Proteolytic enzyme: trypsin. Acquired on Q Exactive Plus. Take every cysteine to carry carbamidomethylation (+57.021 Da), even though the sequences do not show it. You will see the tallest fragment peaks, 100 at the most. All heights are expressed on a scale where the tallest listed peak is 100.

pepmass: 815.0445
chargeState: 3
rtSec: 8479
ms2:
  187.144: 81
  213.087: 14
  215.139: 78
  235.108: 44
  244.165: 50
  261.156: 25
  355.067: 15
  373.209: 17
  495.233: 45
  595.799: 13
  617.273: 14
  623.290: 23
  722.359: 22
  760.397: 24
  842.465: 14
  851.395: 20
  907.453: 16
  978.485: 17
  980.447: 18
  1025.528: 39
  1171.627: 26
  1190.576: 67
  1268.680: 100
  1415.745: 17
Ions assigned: y11 at 1190.576, b4 at 495.233, y3 at 261.156, y7 at 760.397, b5 at 623.290, b6 at 722.359, b7 at 851.395, b8 at 980.447, y9 at 978.485, y8 at 907.453, int. PDAFW at 617.273, y11^2 at 595.799
Best match: [Carbamyl]-SQHVQVEEGSEPDAFWEALGGK - less likely
Precursor neutral mass: 2442.112 Da